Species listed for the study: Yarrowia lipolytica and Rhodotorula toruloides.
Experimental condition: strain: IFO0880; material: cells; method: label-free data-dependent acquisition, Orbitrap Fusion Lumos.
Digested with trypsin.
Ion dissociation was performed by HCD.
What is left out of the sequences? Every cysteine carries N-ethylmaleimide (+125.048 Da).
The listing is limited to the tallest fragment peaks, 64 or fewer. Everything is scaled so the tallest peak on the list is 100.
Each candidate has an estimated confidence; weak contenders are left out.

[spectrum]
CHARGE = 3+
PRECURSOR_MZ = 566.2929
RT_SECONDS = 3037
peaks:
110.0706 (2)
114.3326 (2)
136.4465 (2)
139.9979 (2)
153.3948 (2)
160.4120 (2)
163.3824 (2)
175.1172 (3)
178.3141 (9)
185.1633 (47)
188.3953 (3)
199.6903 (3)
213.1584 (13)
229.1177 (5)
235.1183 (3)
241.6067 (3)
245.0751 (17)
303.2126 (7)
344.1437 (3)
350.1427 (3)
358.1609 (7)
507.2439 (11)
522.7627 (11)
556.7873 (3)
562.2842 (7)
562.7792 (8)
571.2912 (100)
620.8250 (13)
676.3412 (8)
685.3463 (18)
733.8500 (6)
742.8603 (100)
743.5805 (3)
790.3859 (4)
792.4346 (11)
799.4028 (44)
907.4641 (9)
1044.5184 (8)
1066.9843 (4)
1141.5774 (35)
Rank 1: VLDEVPHDNLFDRK 0.99
Modified residues: none
Calculated monoisotopic mass: 1695.8580 Da
Error: -0.7 ppm
Explained intensity: 89%
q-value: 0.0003
Residues the ladder does not order: N9-D12, R13-K14
Interpreted peaks:
ion	m/z
y2 +RK	303.2126
y6	792.4346
y7 +D	907.4641
y8 +H	1044.5184
y8++	522.7627
y9 +P	1141.5774
y9++	571.2912
y10++ +V	620.8250
y11++ +E	685.3463
y12++ +D	742.8603
y13++ +L	799.4028
b2 +VL	213.1584
y9-H2O++	562.2842
y9-NH3++	562.7792
y11-H2O++	676.3412
y12-H2O++	733.8500
a2	185.1633
internal-LD	229.1177
internal-PH	235.1183
internal-DE	245.0751
internal-DEV	344.1437
internal-PHD	350.1427
internal-LDE	358.1609
imm(H)	110.0706